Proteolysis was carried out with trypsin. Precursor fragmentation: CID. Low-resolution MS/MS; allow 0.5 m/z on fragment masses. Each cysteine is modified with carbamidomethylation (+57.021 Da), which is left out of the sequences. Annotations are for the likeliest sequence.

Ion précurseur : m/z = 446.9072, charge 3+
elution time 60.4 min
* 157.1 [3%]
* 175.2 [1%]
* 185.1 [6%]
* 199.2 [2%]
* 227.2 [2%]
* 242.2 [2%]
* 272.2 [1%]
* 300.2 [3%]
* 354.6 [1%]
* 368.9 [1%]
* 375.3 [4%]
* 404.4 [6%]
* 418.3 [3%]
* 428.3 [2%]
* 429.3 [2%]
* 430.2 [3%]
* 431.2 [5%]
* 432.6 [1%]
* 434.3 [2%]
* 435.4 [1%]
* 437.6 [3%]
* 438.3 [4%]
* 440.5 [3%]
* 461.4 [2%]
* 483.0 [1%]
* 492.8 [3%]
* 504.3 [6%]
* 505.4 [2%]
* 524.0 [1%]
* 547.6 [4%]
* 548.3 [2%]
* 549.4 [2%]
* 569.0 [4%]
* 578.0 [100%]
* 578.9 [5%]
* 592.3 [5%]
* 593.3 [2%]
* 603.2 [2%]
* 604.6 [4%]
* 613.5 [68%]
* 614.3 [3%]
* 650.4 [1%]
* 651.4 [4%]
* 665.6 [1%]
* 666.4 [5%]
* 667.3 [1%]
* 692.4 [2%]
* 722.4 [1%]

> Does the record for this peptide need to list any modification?
Nope.

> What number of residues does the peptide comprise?
It has 12 residues.

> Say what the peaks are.
375.3 (y3); 504.3 (y4); 492.8 (y8++); 578.0 (y10++); 613.5 (y11++); 185.1 (b2); 418.3 (b8++); 505.4 (y4 iso1)

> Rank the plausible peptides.
IAGLHDEVESIR [firm]

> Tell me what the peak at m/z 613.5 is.
The signal at m/z 613.5 corresponds to y11++, namely the last 11 residues (AGLHDEVESIR), charge 2+.

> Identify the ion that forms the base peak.
mz=578.0; ion=y10++; description=the last 10 residues (GLHDEVESIR), charge 2+

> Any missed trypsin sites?
No.